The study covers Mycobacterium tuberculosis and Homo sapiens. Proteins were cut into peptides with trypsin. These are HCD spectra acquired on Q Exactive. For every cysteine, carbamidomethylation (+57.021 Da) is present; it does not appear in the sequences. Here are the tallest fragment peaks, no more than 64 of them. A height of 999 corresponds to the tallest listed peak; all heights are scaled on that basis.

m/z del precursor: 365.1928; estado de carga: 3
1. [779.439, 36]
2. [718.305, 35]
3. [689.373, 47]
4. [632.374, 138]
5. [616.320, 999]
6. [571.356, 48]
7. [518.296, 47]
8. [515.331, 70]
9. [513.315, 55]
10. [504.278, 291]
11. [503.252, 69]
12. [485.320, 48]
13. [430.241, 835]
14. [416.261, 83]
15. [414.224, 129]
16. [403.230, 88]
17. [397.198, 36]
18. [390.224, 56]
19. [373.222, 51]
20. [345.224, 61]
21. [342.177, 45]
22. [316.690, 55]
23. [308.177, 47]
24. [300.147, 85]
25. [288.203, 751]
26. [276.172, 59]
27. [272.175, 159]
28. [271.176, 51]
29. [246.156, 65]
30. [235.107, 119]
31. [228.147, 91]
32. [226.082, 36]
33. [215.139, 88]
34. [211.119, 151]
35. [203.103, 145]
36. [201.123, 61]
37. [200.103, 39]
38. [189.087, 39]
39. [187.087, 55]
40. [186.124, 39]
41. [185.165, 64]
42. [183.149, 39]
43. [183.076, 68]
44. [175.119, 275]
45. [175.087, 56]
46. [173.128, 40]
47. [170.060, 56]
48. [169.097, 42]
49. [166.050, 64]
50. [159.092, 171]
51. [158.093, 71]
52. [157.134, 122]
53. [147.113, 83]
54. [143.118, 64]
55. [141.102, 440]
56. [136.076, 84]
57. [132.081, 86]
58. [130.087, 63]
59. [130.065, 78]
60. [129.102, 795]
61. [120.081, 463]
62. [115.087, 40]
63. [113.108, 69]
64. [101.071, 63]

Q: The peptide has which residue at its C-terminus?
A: Arginine, symbol R.

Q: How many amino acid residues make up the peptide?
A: A total of 9 residues.

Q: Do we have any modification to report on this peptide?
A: No, none.

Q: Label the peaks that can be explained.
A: imm Q (101.071); imm F (120.081); y1-NH3 (158.093); y1 (175.119); b2-NH3 (183.076); b2 (200.103); y2-NH3 (271.176); y2 (288.203); y5-NH3++ (308.177); y5++ (316.690); y6++ (390.224); y3 (403.230); y8-NH3++ (503.252); y4 (504.278); y5 (632.374); y6 (779.439)

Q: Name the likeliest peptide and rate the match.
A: AQDFKTDLR - near certain, 99%